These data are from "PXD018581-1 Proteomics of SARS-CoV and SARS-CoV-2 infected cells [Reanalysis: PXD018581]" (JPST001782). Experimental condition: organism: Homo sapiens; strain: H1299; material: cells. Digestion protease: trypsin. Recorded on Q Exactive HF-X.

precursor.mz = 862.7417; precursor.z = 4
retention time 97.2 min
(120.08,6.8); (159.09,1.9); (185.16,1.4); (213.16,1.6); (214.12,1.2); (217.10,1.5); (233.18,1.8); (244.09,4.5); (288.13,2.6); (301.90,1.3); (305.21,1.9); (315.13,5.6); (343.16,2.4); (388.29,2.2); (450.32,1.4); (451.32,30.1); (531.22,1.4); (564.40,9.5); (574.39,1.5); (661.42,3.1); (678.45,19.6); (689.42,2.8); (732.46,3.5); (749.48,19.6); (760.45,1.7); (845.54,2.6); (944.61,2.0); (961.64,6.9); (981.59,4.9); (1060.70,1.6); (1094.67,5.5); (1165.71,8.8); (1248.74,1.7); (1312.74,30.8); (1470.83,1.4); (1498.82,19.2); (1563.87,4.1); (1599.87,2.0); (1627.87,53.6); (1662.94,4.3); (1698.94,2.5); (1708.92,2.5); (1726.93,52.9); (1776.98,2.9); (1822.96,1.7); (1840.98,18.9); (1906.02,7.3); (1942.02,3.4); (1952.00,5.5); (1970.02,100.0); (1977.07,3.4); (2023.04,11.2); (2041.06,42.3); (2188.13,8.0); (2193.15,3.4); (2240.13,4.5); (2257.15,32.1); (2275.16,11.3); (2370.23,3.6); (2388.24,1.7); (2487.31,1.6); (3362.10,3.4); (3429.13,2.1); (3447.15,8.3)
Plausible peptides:
1. (tmtpro)-K(tmtpro)EDIAM(ox)WEVNEAFSLVVLANIK(tmtpro)	0.99
Mods: a TMTpro tag on the N-terminus, a TMTpro tag on K1, oxidation on M6 and a TMTpro tag on K22; Chemical formula: C139[13C]21H258N30[15N]6O44S; Mass error: +2.1 ppm; Intensity explained: 94%; Backbone bonds with an ion: 18 of 21; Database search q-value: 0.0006; Stretches of unproven order: K1-D3, V17-L18
Peaks accounted for:
| m/z | ion |
|---|---|
| 1970.02 | b11 |
| 1627.87 | b8 |
| 1726.93 | b9 |
| 2041.06 | b12 |
| 2257.15 | b14-H2O |
| 1312.74 | b6 |
| 451.32 | y1 |
| 749.48 | y4 |
| 678.45 | y3 |
| 1498.82 | b7 |
| 1840.98 | b10 |
| 2275.16 | b14 |
| 2023.04 | b12-H2O |
| 564.40 | y2 |
| 1165.71 | b5 |
| 2188.13 | b13 |
| 1906.02 | b11-CH4SO |
| 961.64 | y6 |
| 120.08 | F immonium |
| 315.13 | internal-NEA |
| 1094.67 | b4 |
| 1952.00 | b11-H2O |
| 981.59 | b3 |
| 244.09 | internal-NE |
| 1662.94 | b9-CH4SO |
| 1563.87 | b8-CH4SO |
| 2370.23 | b15-H2O |
| 732.46 | y4-NH3 |
| 1942.02 | a11 |
| 1977.07 | b12-CH4SO |
| 661.42 | y3-NH3 |
| 1776.98 | b10-CH4SO |
| 845.54 | y5-NH3 |
| 1708.92 | b9-H2O |
| 1698.94 | a9 |
| 343.16 | internal-EVN |
| 1599.87 | a8 |
| 944.61 | y6-NH3 |
| 159.09 | W immonium |
| 305.21 | tag ion |
| 1822.96 | b10-H2O |
| 2388.24 | b15 |
| 1248.74 | b6-CH4SO |
| 2487.31 | b16 |
| 213.16 | internal-LV |
| 1060.70 | y7 |
| 1470.83 | a7 |
| 185.16 | internal-LV-CO |
| 214.12 | internal-VN |